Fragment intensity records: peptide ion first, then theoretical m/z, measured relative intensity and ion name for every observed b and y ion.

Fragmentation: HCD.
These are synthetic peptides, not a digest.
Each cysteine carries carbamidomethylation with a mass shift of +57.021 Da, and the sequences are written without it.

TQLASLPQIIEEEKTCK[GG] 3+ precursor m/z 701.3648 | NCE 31
<peaks>
- 230.114; 0.920 [b2]
- 261.156; 0.160 [y1]
- 343.198; 0.240 [b3]
- 414.235; 0.070 [b4]
- 421.186; 0.100 [y2]
- 522.234; 0.130 [y3]
- 575.774; 0.070 [y8 2+]
- 614.351; 0.150 [b6]
- 632.316; 0.030 [y9 2+]
- 650.329; 0.170 [y4]
- 696.345; 0.030 [y10 2+]
- 744.872; 1.000 [y11 2+]
- 779.372; 0.180 [y5]
- 801.414; 0.130 [y12 2+]
- 839.462; 0.130 [b8]
- 844.930; 0.060 [y13 2+]
- 880.448; 0.110 [y14 2+]
- 908.414; 0.270 [y6]
- 936.990; 0.110 [y15 2+]
- 952.546; 0.030 [b9]
- 1037.457; 0.460 [y7]
- 1150.541; 0.390 [y8]
- 1263.625; 0.140 [y9]
- 1488.736; 0.150 [y11]
</peaks>

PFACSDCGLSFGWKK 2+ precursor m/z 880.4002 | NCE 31
<peaks>
- 147.113; 0.150 [y1]
- 245.128; 1.000 [b2]
- 275.208; 0.360 [y2]
- 316.166; 0.720 [b3]
- 461.287; 0.140 [y3]
- 476.196; 0.240 [b4]
- 518.309; 0.390 [y4]
- 541.776; 0.030 [y9 2+]
- 563.228; 0.070 [b5]
- 642.806; 0.030 [y11 2+]
- 665.377; 0.250 [y5]
- 678.255; 0.240 [b6]
- 722.821; 0.260 [y12 2+]
- 752.409; 0.450 [y6]
- 758.340; 0.570 [y13 2+]
- 831.874; 0.480 [y14 2+]
- 838.286; 0.040 [b7]
- 865.493; 0.080 [y7]
- 895.307; 0.080 [b8]
- 922.515; 0.260 [y8]
- 1008.391; 0.140 [b9]
- 1082.545; 0.480 [y9]
- 1095.423; 0.060 [b10]
- 1197.572; 0.260 [y10]
- 1242.492; 0.030 [b11]
- 1284.604; 0.620 [y11]
- 1299.513; 0.060 [b12]
- 1444.635; 0.520 [y12]
- 1485.593; 0.030 [b13]
- 1515.672; 0.640 [y13]
- 1662.740; 0.130 [y14]
</peaks>

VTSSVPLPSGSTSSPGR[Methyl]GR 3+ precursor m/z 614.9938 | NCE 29
<peaks>
- 201.123; 0.040 [b2]
- 375.187; 0.030 [b4]
- 474.256; 0.020 [b5]
- 580.294; 0.120 [y12 2+]
- 636.836; 0.020 [y13 2+]
- 685.363; 1.000 [y14 2+]
- 734.897; 0.040 [y15 2+]
- 778.413; 0.040 [y16 2+]
- 821.929; 0.190 [y17 2+]
- 872.453; 0.030 [y18 2+]
</peaks>

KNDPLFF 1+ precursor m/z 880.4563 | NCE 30
<peaks>
- 243.145; 0.140 [b2]
- 313.155; 0.630 [y2]
- 358.172; 1.000 [b3]
- 523.292; 0.990 [y4]
- 568.309; 0.380 [b5]
- 638.318; 0.100 [y5]
- 715.377; 0.710 [b6]
</peaks>

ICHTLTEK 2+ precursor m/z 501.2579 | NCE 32
<peaks>
- 147.113; 0.230 [y1]
- 274.122; 0.250 [b2]
- 276.155; 0.070 [y2]
- 364.701; 0.480 [y6 2+]
- 377.203; 0.140 [y3]
- 411.181; 0.090 [b3]
- 444.716; 0.870 [y7 2+]
- 490.287; 0.160 [y4]
- 512.229; 0.060 [b4]
- 591.335; 0.390 [y5]
- 625.313; 0.040 [b5]
- 726.360; 0.030 [b6]
- 728.394; 1.000 [y6]
- 855.403; 0.050 [b7]
- 888.424; 0.410 [y7]
</peaks>

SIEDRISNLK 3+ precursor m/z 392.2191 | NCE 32
<peaks>
- 147.113; 0.460 [y1]
- 201.123; 0.130 [b2]
- 260.197; 0.140 [y2]
- 365.732; 0.140 [y6 2+]
- 374.240; 0.040 [y3]
- 423.246; 0.210 [y7 2+]
- 461.272; 0.090 [y4]
- 487.767; 1.000 [y8 2+]
- 544.309; 0.110 [y9 2+]
- 574.356; 0.050 [y5]
- 601.294; 0.120 [b5]
- 714.378; 0.020 [b6]
- 915.453; 0.020 [b8]
- 974.527; 0.020 [y8]
</peaks>

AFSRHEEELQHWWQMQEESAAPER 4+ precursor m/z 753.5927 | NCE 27
<peaks>
- 175.119; 0.170 [y1]
- 201.111; 0.100 [y3 2+]
- 304.162; 0.040 [y2]
- 315.664; 0.040 [y6 2+]
- 401.214; 0.540 [y3]
- 472.251; 0.500 [y4]
- 493.720; 0.080 [b8 2+]
- 508.736; 0.050 [y9 2+]
- 517.576; 0.070 [b12 3+]
- 543.289; 0.510 [y5]
- 579.602; 0.070 [b13 3+]
- 614.291; 0.050 [b10 2+]
- 622.289; 0.470 [b14 3+]
- 630.321; 0.830 [y6]
- 665.969; 0.110 [b15 3+]
- 682.821; 0.190 [b11 2+]
- 708.655; 0.180 [b16 3+]
- 731.325; 0.040 [y12 2+]
- 751.669; 0.240 [b17 3+]
- 759.363; 0.640 [y7]
- 775.860; 0.260 [b12 2+]
- 794.683; 0.050 [b18 3+]
- 823.694; 0.040 [b19 3+]
- 824.365; 0.090 [y13 2+]
- 868.900; 0.530 [b13 2+]
- 888.406; 0.520 [y8]
- 932.929; 1.000 [b14 2+]
- 998.450; 0.650 [b15 2+]
- 1016.464; 0.110 [y9]
- 1062.479; 0.350 [b16 2+]
- 1127.000; 0.200 [b17 2+]
- 1147.505; 0.060 [y10]
- 1191.521; 0.050 [b18 2+]
- 1227.575; 0.040 [b10]
- 1364.634; 0.060 [b11]
</peaks>

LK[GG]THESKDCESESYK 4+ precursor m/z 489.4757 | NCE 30
<peaks>
- 147.113; 0.280 [y1]
- 297.672; 0.040 [b4 2+]
- 310.176; 0.060 [y2]
- 397.208; 0.220 [y3]
- 457.277; 0.050 [b3]
- 500.209; 0.070 [y12 3+]
- 526.251; 0.100 [y4]
- 533.891; 0.600 [y13 3+]
- 573.243; 0.080 [y9 2+]
- 613.283; 0.380 [y5]
- 614.604; 1.000 [y14 3+]
- 616.759; 0.290 [y10 2+]
- 681.280; 0.270 [y11 2+]
- 742.325; 0.110 [y6]
- 749.809; 0.130 [y12 2+]
- 800.333; 0.520 [y13 2+]
- 823.360; 0.070 [b13 2+]
- 902.356; 0.070 [y7]
- 1017.383; 0.090 [y8]
</peaks>

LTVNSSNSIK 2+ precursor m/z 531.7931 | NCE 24
<peaks>
- 147.113; 0.060 [y1]
- 215.139; 0.590 [b2]
- 260.197; 0.020 [y2]
- 314.207; 0.020 [b3]
- 347.229; 0.020 [y3]
- 424.727; 0.270 [y8 2+]
- 428.250; 0.040 [b4]
- 461.272; 0.020 [y4]
- 475.251; 0.120 [y9 2+]
- 515.282; 0.020 [b5]
- 548.304; 0.110 [y5]
- 635.336; 0.250 [y6]
- 749.379; 0.770 [y7]
- 848.447; 1.000 [y8]
- 949.495; 0.260 [y9]
</peaks>

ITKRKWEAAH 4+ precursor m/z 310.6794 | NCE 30
<peaks>
- 156.077; 1.000 [y1]
- 167.117; 0.010 [b4 3+]
- 227.114; 0.200 [y2]
- 298.151; 0.190 [y3]
- 342.526; 0.070 [y8 3+]
- 376.209; 0.710 [y9 3+]
- 427.194; 0.130 [y4]
- 449.238; 0.110 [y7 2+]
- 513.286; 0.160 [y8 2+]
- 613.273; 0.050 [y5]
</peaks>

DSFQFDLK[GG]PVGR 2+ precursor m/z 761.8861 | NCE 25
<peaks>
- 175.119; 0.030 [y1]
- 203.066; 0.020 [b2]
- 232.140; 0.160 [y2]
- 331.209; 0.020 [y3]
- 350.135; 0.060 [b3]
- 428.262; 1.000 [y4]
- 478.193; 0.190 [b4]
- 523.293; 0.020 [y8 2+]
- 587.322; 0.100 [y9 2+]
- 625.262; 0.120 [b5]
- 660.857; 0.190 [y10 2+]
- 670.399; 0.290 [y5]
- 704.373; 0.050 [y11 2+]
- 740.289; 0.100 [b6]
- 783.484; 0.210 [y6]
- 853.373; 0.110 [b7]
- 898.510; 0.430 [y7]
- 1045.579; 0.510 [y8]
- 1095.510; 0.250 [b8]
- 1173.637; 0.120 [y9]
- 1291.632; 0.040 [b10]
</peaks>

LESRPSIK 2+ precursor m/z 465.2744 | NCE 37
<peaks>
- 147.113; 0.500 [y1]
- 243.134; 0.200 [b2]
- 260.197; 0.080 [y2]
- 330.166; 0.010 [b3]
- 335.680; 0.040 [b6 2+]
- 344.211; 0.160 [y6 2+]
- 347.229; 0.030 [y3]
- 408.732; 0.090 [y7 2+]
- 444.282; 0.170 [y4]
- 486.267; 0.210 [b4]
- 600.383; 0.050 [y5]
- 670.352; 0.630 [b6]
- 687.415; 1.000 [y6]
- 783.436; 0.170 [b7]
- 816.457; 0.950 [y7]
</peaks>

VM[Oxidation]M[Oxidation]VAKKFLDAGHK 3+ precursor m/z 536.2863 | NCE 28
<peaks>
- 147.113; 0.667 [y1]
- 247.111; 0.417 [b2]
- 394.146; 0.167 [b3]
- 394.208; 0.167 [y7 2+]
- 410.725; 0.167 [b7 2+]
- 412.230; 0.417 [y4]
- 458.256; 0.167 [y8 2+]
- 484.259; 0.250 [b8 2+]
- 522.303; 0.083 [y9 2+]
- 527.257; 0.417 [y5]
- 540.801; 0.167 [b9 2+]
- 557.822; 0.250 [y10 2+]
- 598.314; 0.167 [b10 2+]
- 607.356; 0.167 [y11 2+]
- 640.341; 0.417 [y6]
- 680.874; 1.000 [y12 2+]
- 730.873; 0.250 [b13 2+]
- 754.392; 0.500 [y13 2+]
- 787.410; 0.333 [y7]
</peaks>